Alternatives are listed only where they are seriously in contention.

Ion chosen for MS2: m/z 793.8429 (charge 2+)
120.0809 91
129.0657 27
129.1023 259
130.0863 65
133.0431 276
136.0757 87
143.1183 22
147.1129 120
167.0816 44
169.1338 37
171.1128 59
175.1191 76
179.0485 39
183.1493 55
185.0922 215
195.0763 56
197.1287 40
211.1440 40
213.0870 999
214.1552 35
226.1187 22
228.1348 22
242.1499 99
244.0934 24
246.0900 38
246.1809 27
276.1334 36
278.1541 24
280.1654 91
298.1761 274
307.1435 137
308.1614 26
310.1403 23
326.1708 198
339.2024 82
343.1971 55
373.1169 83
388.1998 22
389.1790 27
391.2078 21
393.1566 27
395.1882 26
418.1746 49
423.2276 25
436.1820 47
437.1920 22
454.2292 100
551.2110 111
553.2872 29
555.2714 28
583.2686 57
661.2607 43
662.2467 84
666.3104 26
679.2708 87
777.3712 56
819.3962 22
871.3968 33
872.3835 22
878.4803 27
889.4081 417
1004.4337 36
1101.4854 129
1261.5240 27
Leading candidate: [+26.0157]-EGIC[+57.0215]PDPLQDEC[+57.0215]K
Conf.: probable, 90%
Other contenders: -
Error: -2.5 ppm; Explained intensity: 80%; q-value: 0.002; Precursor neutral mass: 1585.671 Da
Ion assignments:
m/z 213.09: b(2)
m/z 889.41: y(7)
m/z 133.04: C(cam) immonium
m/z 298.18: a(3)
m/z 129.10: y(1)-H2O
m/z 185.09: a(2)
m/z 326.17: b(3)
m/z 307.14: y(2)
m/z 1101.49: y(9)
m/z 147.11: y(1)
m/z 551.21: y(4)
m/z 454.23: int. DPLQ
m/z 242.15: int. LQ
m/z 679.27: y(5)
m/z 662.25: y(5)-NH3
m/z 373.12: int. C[+57.0215]PD
m/z 339.20: int. PLQ
m/z 130.09: y(1)-NH3
m/z 171.11: int. GI
m/z 583.27: int. PLQDE
m/z 195.08: b(2)-H2O
m/z 183.15: int. PL-CO
m/z 418.17: y(3)-H2O
m/z 436.18: y(3)
m/z 661.26: y(5)-H2O
m/z 211.14: int. PL
m/z 1004.43: y(8)
m/z 214.16: int. LQ-CO
m/z 871.40: y(7)-H2O
m/z 1261.52: y(10)
m/z 666.31: int. PDPLQD
m/z 308.16: b(3)-H2O
m/z 244.09: int. QD
m/z 310.14: int. PDP
m/z 143.12: int. GI-CO
m/z 872.38: y(7)-NH3

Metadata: The peptides result from digestion with trypsin. These spectra were measured on Q Exactive.